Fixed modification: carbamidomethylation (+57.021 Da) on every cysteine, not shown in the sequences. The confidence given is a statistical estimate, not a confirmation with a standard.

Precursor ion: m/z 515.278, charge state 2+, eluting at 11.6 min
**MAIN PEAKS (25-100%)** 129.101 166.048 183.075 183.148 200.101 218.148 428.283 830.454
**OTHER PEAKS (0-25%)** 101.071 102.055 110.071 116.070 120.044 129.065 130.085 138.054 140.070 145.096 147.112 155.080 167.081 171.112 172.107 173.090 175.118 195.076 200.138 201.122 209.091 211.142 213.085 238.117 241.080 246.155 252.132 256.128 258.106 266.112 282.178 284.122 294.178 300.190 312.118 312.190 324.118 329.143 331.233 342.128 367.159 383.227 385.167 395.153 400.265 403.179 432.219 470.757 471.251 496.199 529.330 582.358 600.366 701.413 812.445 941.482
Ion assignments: {"147.112": "y1+", "218.148": "y2+", "331.233": "y3+", "428.283": "y4+", "529.330": "y5+", "600.366": "y6+", "701.413": "y7+", "830.454": "y8+", "200.101": "b2+", "329.143": "b3+", "129.101": "y1-H2O+", "130.085": "y1-NH3+", "200.138": "y2-H2O+", "201.122": "y2-NH3+", "582.358": "y6-H2O+", "812.445": "y8-H2O+", "941.482": "y9-NH3+", "470.757": "y9-H2O++", "471.251": "y9-NH3++", "183.075": "b2-NH3+", "312.118": "b3-NH3+", "172.107": "a2+", "145.096": "TA-CO internal", "155.080": "TA-H2O internal", "173.090": "TA internal", "183.148": "PI-CO internal", "211.142": "PI internal", "258.106": "QE internal", "282.178": "PIA internal", "294.178": "TPI-H2O internal", "312.190": "TPI internal", "383.227": "ATPI internal", "403.179": "ETAT internal", "101.071": "Q immonium", "102.055": "E immonium"}
Ranked matches:
1. AQETATPIAK | confident
Elemental formula: C44H76N12O16
Monoisotopic mass: 1028.5502 Da
Explained intensity: 76%
Precursor neutral mass: 1028.541 Da
Order not fixed by the main ion series: A1-Q2

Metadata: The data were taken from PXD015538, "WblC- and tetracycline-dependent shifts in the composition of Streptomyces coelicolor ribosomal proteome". Source species: Streptomyces coelicolor A3(2). The digesting enzyme was trypsin. Instrument and fragmentation method: Q Exactive, HCD.